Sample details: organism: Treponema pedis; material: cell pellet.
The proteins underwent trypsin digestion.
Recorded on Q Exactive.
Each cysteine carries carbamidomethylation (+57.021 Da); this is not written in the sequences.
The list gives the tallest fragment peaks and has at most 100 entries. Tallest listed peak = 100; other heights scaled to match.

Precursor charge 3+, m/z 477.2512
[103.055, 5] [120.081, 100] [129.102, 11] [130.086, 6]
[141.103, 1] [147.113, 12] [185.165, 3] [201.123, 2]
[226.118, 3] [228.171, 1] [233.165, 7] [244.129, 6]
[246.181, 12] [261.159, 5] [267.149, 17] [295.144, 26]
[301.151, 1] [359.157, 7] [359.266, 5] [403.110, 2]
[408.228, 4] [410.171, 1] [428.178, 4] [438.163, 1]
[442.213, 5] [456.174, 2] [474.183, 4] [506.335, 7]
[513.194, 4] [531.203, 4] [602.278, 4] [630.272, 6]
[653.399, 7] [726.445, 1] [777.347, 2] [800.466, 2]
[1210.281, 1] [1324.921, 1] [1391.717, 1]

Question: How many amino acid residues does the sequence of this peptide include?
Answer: The peptide is 12 residues long.

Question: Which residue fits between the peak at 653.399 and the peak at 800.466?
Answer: Spacing 147.067 -> phenylalanine (F), residue mass 147.068.

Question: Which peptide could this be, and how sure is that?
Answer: KDDDGVFFFIVK (0.99)

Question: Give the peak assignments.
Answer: [(147.113, "y1"), (246.181, "y2"), (359.266, "y3"), (506.335, "y4"), (653.399, "y5"), (800.466, "y6"), (244.129, "b2"), (359.157, "b3"), (474.183, "b4"), (531.203, "b5"), (630.272, "b6"), (777.347, "b7"), (129.102, "y1-H2O"), (130.086, "y1-NH3"), (228.171, "y2-H2O"), (226.118, "b2-H2O"), (456.174, "b4-H2O"), (513.194, "b5-H2O"), (602.278, "a6"), (233.165, "int. FI-CO"), (261.159, "int. FI"), (267.149, "int. FF-CO"), (295.144, "int. FF"), (403.110, "int. DDDG"), (408.228, "int. FFI"), (442.213, "int. FFF"), (120.081, "imm. F")]